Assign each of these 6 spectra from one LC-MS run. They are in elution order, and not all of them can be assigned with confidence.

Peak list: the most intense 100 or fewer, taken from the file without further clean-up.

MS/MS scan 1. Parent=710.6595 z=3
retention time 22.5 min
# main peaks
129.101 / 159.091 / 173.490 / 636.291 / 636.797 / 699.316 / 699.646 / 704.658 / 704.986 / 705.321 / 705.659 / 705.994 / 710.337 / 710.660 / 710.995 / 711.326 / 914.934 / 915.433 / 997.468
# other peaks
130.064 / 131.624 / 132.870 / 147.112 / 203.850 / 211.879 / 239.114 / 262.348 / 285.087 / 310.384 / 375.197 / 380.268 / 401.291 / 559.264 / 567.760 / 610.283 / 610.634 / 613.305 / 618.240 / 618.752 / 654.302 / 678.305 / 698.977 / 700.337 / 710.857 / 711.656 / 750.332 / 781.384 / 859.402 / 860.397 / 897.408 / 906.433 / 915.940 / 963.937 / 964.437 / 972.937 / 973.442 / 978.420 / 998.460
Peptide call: WDSNKIDHHTDKYDNNK, 0.90
Cleavages seen: 8 of 16; Stretches of unproven order: W1-D2, S3-K5, I6-D7, T10-D11, K12-D14
Matched peaks: 147.112 [y1]; 375.197 [y3]; 781.384 [y6]; 997.468 [y8]; 567.760 [y9++]; 636.291 [y10++]; 750.332 [y12++]; 914.934 [y15++]; 859.402 [b7]; 129.101 [y1-H2O]; 906.433 [y15-NH3++]; 963.937 [y16-NH3++]; 704.658 [parent-H2O+++]; 704.986 [parent-NH3+++]; 710.660 [parent+++]; 159.091 [imm. W]; 636.797 [y10++ isotope]; 705.321 [parent-NH3+++ isotope]; 705.659 [parent-NH3+++ 2nd isotope]; 705.994 [parent-NH3+++ 3rd isotope]; 915.433 [y15++ isotope]; 915.940 [y15++ 2nd isotope]; 964.437 [y16-NH3++ isotope]

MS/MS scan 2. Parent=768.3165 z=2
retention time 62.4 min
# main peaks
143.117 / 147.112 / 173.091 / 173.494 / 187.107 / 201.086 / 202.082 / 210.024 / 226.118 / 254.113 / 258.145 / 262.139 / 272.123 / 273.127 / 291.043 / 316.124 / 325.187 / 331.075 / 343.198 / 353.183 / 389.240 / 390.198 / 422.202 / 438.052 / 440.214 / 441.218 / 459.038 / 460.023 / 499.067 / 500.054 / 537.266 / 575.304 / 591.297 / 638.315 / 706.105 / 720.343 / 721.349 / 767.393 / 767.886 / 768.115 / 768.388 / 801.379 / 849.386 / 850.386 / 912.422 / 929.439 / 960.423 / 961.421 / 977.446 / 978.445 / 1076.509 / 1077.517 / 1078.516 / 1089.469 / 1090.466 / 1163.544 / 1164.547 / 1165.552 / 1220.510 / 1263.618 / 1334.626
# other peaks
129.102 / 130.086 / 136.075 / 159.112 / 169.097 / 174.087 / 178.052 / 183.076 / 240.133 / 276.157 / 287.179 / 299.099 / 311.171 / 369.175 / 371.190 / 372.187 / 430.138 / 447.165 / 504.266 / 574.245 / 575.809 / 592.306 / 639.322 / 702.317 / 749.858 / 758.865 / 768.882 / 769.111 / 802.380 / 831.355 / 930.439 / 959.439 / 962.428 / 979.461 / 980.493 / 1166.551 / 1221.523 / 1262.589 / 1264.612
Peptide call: NSNMC[+57.0215]QYTFQDK, 0.99
Cleavages seen: 10 of 11; Stretches of unproven order: N1-S2
Matched peaks: 147.112 [y1]; 262.139 [y2]; 390.198 [y3]; 537.266 [y4]; 638.315 [y5]; 801.379 [y6]; 929.439 [y7]; 1089.469 [y8]; 1220.510 [y9]; 202.082 [b2]; 316.124 [b3]; 447.165 [b4]; 129.102 [y1-H2O]; 130.086 [y1-NH3]; 372.187 [y3-H2O]; 299.099 [b3-NH3]; 430.138 [b4-NH3]; 174.087 [a2]; 136.075 [imm. Y]; 639.322 [y5 isotope]; 802.380 [y6 isotope]; 930.439 [y7 isotope]; 1090.466 [y8 isotope]; 1221.523 [y9 isotope]
Probably mixed in: EAAVSVQEESDLEK [z=2] - 201.086 [b2]; 272.123 [b3]; 276.157 [y2]; 371.190 [b4]; 389.240 [y3]; 504.266 [y4]; 591.297 [y5]; 720.343 [y6]; 849.386 [y7]; 977.446 [y8]; 1076.509 [y9]; 1163.544 [y10]

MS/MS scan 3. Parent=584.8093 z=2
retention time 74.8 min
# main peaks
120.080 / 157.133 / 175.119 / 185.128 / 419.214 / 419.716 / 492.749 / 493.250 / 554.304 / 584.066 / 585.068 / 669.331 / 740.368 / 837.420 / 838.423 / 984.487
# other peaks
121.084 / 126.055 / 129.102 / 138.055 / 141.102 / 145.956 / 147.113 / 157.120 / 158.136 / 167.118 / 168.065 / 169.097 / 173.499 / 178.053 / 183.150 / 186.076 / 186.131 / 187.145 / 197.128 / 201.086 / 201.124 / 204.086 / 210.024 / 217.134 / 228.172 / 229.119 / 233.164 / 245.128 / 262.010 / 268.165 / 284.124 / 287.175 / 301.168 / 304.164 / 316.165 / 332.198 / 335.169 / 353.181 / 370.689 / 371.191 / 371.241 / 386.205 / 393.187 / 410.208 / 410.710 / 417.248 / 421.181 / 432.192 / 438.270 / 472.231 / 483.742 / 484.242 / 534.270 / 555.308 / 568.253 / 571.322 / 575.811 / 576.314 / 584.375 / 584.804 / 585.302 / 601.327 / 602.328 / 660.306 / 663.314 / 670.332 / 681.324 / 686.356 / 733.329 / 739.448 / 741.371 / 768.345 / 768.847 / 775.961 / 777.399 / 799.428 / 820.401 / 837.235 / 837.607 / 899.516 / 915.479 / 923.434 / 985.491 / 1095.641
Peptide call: ALFPADHIER, 0.99
Cleavages seen: 8 of 9; Stretches of unproven order: A1-L2
Matched peaks: 175.119 [y1]; 304.164 [y2]; 417.248 [y3]; 554.304 [y4]; 669.331 [y5]; 335.169 [y5++]; 740.368 [y6]; 370.689 [y6++]; 837.420 [y7]; 419.214 [y7++]; 984.487 [y8]; 492.749 [y8++]; 185.128 [b2]; 332.198 [b3]; 820.401 [y7-NH3]; 410.208 [y7-H2O++]; 483.742 [y8-H2O++]; 167.118 [b2-H2O]; 157.133 [a2]; 141.102 [internal PA-CO]; 169.097 [internal PA]; 217.134 [internal FP-CO]; 245.128 [internal FP]; 284.124 [internal PAD]; 316.165 [internal FPA]; 421.181 [internal PADH]; 534.270 [internal PADHI]; 663.314 [internal PADHIE]; 120.080 [imm. F]; 121.084 [imm. F isotope]; 158.136 [a2 isotope]; 186.131 [b2 isotope]; 371.191 [y6++ isotope]; 410.710 [y7-H2O++ isotope]; 419.716 [y7++ isotope]; 484.242 [y8-H2O++ isotope]; 493.250 [y8++ isotope]; 555.308 [y4 isotope]; 670.332 [y5 isotope]; 741.371 [y6 isotope]; 838.423 [y7 isotope]; 985.491 [y8 isotope]

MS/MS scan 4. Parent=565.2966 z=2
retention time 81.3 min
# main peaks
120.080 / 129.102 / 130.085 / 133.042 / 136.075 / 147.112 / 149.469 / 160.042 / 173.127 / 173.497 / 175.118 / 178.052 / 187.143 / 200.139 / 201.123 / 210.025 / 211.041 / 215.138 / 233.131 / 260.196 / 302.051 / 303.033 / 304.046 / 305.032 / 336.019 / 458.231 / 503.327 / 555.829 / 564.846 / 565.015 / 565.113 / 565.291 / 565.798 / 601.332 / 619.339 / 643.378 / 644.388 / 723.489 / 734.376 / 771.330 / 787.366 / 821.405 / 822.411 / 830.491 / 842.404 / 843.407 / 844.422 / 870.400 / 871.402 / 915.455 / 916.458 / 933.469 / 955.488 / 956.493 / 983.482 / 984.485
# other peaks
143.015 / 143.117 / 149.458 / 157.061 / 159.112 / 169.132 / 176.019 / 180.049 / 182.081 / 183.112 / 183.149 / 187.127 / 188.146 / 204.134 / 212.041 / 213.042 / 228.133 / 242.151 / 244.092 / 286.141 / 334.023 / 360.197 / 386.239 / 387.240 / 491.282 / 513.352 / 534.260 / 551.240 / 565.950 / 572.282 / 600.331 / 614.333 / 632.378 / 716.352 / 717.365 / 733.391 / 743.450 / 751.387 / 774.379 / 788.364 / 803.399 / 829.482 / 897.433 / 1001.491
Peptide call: QGVEGDINGLK, 0.45
Matched peaks: 147.112 [y1]; 260.196 [y2]; 870.400 [b9]; 983.482 [b10]; 129.102 [y1-H2O]; 130.085 [y1-NH3]; 842.404 [a9]; 955.488 [a10]; 843.407 [a9 isotope]; 871.402 [b9 isotope]; 956.493 [a10 isotope]; 984.485 [b10 isotope]

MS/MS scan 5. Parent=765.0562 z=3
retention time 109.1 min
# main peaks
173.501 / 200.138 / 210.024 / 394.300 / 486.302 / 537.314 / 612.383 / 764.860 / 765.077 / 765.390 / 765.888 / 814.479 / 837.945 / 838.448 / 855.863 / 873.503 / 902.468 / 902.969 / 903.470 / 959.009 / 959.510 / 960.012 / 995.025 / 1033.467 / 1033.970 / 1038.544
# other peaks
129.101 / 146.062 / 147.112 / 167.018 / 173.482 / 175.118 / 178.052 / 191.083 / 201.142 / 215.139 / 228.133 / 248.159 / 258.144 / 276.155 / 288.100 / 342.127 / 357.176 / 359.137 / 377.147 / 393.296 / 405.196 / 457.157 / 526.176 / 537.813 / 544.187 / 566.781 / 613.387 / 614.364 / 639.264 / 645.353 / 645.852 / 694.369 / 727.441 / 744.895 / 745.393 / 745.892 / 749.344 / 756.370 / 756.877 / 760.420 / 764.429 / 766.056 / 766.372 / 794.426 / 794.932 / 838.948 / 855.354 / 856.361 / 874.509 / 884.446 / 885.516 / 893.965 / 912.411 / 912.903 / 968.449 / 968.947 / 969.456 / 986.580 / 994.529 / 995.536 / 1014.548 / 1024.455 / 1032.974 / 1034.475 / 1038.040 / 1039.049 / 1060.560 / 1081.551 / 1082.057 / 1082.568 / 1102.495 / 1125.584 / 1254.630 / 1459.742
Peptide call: MSSALESVTVNNRPLEMSVTK, 0.99
Cleavages seen: 12 of 20; Stretches of unproven order: V10-N12, R13-V19
Matched peaks: 147.112 [y1]; 248.159 [y2]; 1060.560 [y9]; 694.369 [y12++]; 744.895 [y13++]; 794.426 [y14++]; 837.945 [y15++]; 902.468 [y16++]; 959.009 [y17++]; 994.529 [y18++]; 1038.040 [y19++]; 1081.551 [y20++]; 377.147 [b4]; 129.101 [y1-H2O]; 893.965 [y16-NH3++]; 288.100 [b3-H2O]; 359.137 [b4-H2O]; 1102.495 [b11-NH3]; 191.083 [a2]; 745.393 [y13++ isotope]; 745.892 [y13++ 2nd isotope]; 794.932 [y14++ isotope]; 838.448 [y15++ isotope]; 838.948 [y15++ 2nd isotope]; 902.969 [y16++ isotope]; 903.470 [y16++ 2nd isotope]; 959.510 [y17++ isotope]; 960.012 [y17++ 2nd isotope]; 995.025 [y18++ isotope]; 995.536 [y18++ 2nd isotope]; 1038.544 [y19++ isotope]; 1039.049 [y19++ 2nd isotope]; 1082.057 [y20++ isotope]; 1082.568 [y20++ 2nd isotope]

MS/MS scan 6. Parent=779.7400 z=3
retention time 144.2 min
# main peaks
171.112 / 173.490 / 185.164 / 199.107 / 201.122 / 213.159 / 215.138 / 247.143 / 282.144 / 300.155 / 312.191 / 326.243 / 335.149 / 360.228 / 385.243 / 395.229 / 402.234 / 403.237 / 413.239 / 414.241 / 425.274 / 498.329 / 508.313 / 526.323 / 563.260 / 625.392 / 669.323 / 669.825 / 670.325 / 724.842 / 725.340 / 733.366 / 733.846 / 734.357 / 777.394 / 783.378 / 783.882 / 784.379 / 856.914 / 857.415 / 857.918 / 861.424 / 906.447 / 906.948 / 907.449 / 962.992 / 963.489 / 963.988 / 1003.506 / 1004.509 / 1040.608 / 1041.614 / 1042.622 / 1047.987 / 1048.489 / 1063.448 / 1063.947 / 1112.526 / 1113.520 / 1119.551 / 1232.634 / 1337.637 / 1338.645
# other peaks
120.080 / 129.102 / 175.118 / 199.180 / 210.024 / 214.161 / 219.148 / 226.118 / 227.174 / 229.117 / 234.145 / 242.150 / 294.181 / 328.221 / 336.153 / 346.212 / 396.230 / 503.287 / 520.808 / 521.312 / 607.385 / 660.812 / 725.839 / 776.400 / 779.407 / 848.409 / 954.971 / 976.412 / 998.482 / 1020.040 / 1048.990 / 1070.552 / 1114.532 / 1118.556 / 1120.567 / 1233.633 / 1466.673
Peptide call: TPTLIVFVEPQGGHQGILDC[+57.0215]R, 0.99
Cleavages seen: 15 of 20; Stretches of unproven order: T1-P2, P10-Q11, G16-I17, L18-D19
Matched peaks: 175.118 [y1]; 335.149 [y2]; 563.260 [y4]; 733.366 [y6]; 861.424 [y7]; 998.482 [y8]; 1112.526 [y10]; 1337.637 [y12]; 669.323 [y12++]; 1466.673 [y13]; 733.846 [y13++]; 783.378 [y14++]; 856.914 [y15++]; 906.447 [y16++]; 962.992 [y17++]; 199.107 [b2]; 300.155 [b3]; 413.239 [b4]; 526.323 [b5]; 625.392 [b6]; 660.812 [y12-NH3++]; 724.842 [y13-H2O++]; 282.144 [b3-H2O]; 395.229 [b4-H2O]; 508.313 [b5-H2O]; 607.385 [b6-H2O]; 171.112 [a2]; 385.243 [a4]; 498.329 [a5]; 185.164 [internal IV-CO]; 199.180 [internal LI-CO]; 201.122 [internal VE-CO]; 213.159 [internal IV]; 215.138 [internal TL]; 219.148 [internal VF-CO]; 226.118 [internal PQ]; 227.174 [internal LI]; 229.117 [internal VE]; 247.143 [internal VF]; 294.181 [internal PTL-H2O]; 312.191 [internal PTL]; 326.243 [internal LIV]; 328.221 [internal TLI]; 346.212 [internal VFV]; 360.228 [internal IVF]; 425.274 [internal PTLI]; 120.080 [imm. F]; 214.161 [internal IV isotope]; 336.153 [y2 isotope]; 396.230 [b4-H2O isotope]; 414.241 [b4 isotope]; 669.825 [y12++ isotope]; 670.325 [y12++ 2nd isotope]; 725.340 [y13-H2O++ isotope]; 725.839 [y13-H2O++ 2nd isotope]; 783.882 [y14++ isotope]; 784.379 [y14++ 2nd isotope]; 857.415 [y15++ isotope]; 857.918 [y15++ 2nd isotope]; 906.948 [y16++ isotope]; 907.449 [y16++ 2nd isotope]; 963.489 [y17++ isotope]; 963.988 [y17++ 2nd isotope]; 1113.520 [y10 isotope]; 1114.532 [y10 2nd isotope]; 1338.645 [y12 isotope]

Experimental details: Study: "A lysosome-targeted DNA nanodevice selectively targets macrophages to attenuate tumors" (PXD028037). The analysed material came from Mus musculus. Cells lysed in 4% sodium deoxycholate, reduced with DTT, alkylated with iodoacetamide, trypsin digested overnight, SDC removed by TFA precipitation, desalted on Oasis HLB µElution plate; LC-MS/MS on Orbitrap Fusion Lumos. Digestion protease: trypsin. Acquisition: HCD on Orbitrap Fusion Lumos.